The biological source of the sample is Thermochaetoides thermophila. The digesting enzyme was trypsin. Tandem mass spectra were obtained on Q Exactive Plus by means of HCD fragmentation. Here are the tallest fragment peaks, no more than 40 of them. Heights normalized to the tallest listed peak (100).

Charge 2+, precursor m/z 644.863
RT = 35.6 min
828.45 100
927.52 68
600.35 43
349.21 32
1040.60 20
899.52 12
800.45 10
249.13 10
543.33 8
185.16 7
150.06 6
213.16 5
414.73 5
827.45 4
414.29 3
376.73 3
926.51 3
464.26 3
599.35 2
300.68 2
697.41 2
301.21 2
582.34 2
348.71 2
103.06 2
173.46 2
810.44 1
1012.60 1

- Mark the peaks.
  y1 = 150.06 | int. VL-CO = 185.16 | int. VL = 213.16 | y2 = 249.13 | b1 = 301.21 | b2 = 414.29 | b3 = 543.33 | b4-H2O = 582.34 | b4 = 600.35 | b5 = 697.41 | a6 = 800.45 | b6-H2O = 810.44 | b6 = 828.45 | a7 = 899.52 | b7 = 927.52 | a8 = 1012.60 | b8 = 1040.60

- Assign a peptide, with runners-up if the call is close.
  [TMT6plex]-ALEGPMVLVM
Confidence in the match: 0.99

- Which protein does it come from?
  Glucanase (CTHT_0031000, G0S477, Chaetomium thermophilum), residues 378 to 387.

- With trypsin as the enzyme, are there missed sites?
  No missed sites.

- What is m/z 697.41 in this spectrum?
  The peak at m/z 697.41 is the ion b5, which here means the first 5 residues (ALEGP), charge 1+.

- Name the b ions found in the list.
  b1, b2, b3, b4, b5, b6, b7 and b8.